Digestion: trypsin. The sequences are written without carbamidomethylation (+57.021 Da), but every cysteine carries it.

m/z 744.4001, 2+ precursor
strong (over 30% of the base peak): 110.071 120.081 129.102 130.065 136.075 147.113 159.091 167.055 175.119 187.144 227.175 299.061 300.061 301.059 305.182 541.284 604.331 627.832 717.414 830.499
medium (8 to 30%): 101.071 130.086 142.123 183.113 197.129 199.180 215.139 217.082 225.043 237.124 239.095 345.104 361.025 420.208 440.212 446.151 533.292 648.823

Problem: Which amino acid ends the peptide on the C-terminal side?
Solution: That is lysine (K).

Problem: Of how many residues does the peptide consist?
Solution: Residue count: 14.

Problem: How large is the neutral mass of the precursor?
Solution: (m/z − 1.00728) × 2 = 1486.786 Da.

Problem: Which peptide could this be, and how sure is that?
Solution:
  ITDNDVLIALDSAK: almost certain, 99%

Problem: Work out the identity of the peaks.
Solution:
  187.14 a2
  129.10 y1-H2O
  604.33 y6
  305.18 y3
  830.50 y8
  717.41 y7
  147.11 y1
  345.10 int. DND
  215.14 b2
  420.21 y4
  446.15 int. TDND
  533.29 y5
  197.13 b2-H2O
  130.09 y1-NH3